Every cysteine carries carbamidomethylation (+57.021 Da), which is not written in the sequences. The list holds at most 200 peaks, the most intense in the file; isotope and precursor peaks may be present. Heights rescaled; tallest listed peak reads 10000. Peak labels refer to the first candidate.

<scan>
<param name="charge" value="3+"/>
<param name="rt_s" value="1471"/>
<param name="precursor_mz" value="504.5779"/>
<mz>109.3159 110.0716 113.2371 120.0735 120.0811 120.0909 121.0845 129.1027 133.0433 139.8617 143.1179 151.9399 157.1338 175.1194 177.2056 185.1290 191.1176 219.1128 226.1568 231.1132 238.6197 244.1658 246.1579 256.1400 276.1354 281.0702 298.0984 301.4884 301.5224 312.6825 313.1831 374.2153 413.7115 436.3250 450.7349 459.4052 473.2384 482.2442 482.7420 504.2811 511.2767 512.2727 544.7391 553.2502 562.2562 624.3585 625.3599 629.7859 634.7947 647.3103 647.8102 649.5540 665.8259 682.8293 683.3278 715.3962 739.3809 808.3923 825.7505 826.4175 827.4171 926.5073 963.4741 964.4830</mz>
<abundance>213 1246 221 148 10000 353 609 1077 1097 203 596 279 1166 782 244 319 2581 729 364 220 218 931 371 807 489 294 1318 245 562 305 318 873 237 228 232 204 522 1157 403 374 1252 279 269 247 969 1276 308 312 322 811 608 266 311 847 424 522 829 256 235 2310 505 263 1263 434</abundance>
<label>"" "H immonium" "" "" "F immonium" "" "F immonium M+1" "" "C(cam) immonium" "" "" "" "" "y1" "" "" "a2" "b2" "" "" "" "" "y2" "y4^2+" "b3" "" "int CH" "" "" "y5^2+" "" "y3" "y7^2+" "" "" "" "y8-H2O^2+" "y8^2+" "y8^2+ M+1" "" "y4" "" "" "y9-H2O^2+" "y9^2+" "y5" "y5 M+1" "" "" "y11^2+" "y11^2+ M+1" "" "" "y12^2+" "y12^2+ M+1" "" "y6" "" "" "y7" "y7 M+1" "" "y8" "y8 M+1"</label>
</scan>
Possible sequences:
1. FAGICHSDIHQAR (99%)
Calculated monoisotopic mass: 1510.7099 Da; Matched intensity: 75%; Cleavages seen: 12 of 12; Precursor neutral mass: 1510.712 Da

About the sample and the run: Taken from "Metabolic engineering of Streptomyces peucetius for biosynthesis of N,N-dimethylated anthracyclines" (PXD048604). Sample from Streptomyces peucetius subsp. caesius. The protease used was trypsin. The fragmentation method was HCD, and the measurements were made on Q Exactive HF.